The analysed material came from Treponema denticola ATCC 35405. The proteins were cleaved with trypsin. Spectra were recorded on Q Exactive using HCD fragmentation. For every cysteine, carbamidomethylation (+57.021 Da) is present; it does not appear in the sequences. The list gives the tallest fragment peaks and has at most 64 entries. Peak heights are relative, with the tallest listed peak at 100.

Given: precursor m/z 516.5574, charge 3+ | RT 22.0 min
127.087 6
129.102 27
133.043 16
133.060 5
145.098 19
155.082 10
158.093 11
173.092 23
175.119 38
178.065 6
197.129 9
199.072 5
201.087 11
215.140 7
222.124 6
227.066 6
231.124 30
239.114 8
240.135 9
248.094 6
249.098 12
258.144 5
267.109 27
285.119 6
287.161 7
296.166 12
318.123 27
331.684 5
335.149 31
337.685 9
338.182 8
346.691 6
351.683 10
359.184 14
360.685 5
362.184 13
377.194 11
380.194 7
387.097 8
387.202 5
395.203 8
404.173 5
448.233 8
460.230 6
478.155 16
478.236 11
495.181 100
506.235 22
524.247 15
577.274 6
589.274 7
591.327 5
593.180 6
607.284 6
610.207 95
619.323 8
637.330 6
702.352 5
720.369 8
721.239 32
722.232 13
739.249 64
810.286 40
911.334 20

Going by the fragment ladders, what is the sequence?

The precursor at m/z 516.5574, charge 3+, has a neutral mass of 1546.650 Da.

The y series goes from the C-terminus, and its starting value is water plus a proton (19.018):
y1 175.119: +156.101 = R
y2 335.149: +160.030 = C(+57.02)
y3 495.181: +160.032 = C(+57.02)
y4 610.207: +115.026 = D
y5 739.249: +129.042 = E
y6 810.286: +71.037 = A
y7 911.334: +101.048 = T
Intact peptide (MH+) less the final y ion: 636.32 = a gap, left open

Stepping through the b ions from the N-terminus, beginning from a proton (1.007):
b2 258.144: +257.137 = a gap that may be E + K, or R + T (this step gives no order)
b3 395.203: +137.059 = H
b4 524.247: +129.044 = E
b5 637.330: +113.083 = L/I

From these steps alone: <gap 257.137>HELTAEDCCR. I and L are not distinguished.

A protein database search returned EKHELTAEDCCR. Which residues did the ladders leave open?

EK weighs 257.138, for the gap of 257.137.
Whole peptide: calculated 1546.650 Da, measured 1546.650.

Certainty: 99%
Fragment assignments: 175.119 -> y1, 335.149 -> y2, 495.181 -> y3, 248.094 -> y3++, 610.207 -> y4, 739.249 -> y5, 810.286 -> y6, 911.334 -> y7, 258.144 -> b2, 395.203 -> b3, 524.247 -> b4, 637.330 -> b5, 158.093 -> y1-NH3, 318.123 -> y2-NH3, 478.155 -> y3-NH3, 593.180 -> y4-NH3, 721.239 -> y5-H2O, 240.135 -> b2-H2O, 377.194 -> b3-H2O, 506.235 -> b4-H2O, 619.323 -> b5-H2O, 720.369 -> b6-H2O, 360.685 -> b6-H2O++, 145.098 -> TA-CO internal, 155.082 -> TA-H2O internal, 173.092 -> TA internal, 197.129 -> LT-H2O internal, 201.087 -> AE internal, 215.140 -> LT internal, 239.114 -> HE-CO internal, 249.098 -> HE-H2O internal, 267.109 -> HE internal, 362.184 -> HEL-H2O internal, 380.194 -> HEL internal, 133.043 -> imm(C(cam))